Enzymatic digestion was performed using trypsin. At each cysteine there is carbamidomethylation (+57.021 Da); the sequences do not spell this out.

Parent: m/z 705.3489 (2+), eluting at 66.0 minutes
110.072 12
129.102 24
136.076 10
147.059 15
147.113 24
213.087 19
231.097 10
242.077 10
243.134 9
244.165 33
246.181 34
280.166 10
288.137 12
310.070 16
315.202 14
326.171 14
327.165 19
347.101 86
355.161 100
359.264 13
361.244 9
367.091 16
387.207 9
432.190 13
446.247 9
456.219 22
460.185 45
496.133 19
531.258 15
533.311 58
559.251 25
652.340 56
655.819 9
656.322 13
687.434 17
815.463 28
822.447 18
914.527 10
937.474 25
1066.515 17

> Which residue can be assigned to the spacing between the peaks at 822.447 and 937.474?
Observed difference: 115.027. Matching residue: aspartate (D). Residue mass: 115.027.

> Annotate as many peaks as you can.
147.113 [y1 +K], 456.219 [y4 +HDG], 652.340 [y6 +PV], 822.447 [y8 +GL], 937.474 [y9 +D], 1066.515 [y10 +E], 231.097 [b2 +ET], 129.102 [y1-18], 213.087 [b2-18], 326.171 [b3-18], 110.072 [immonium H]

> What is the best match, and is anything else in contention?
1. ETLEDGLPVHDGK (99%)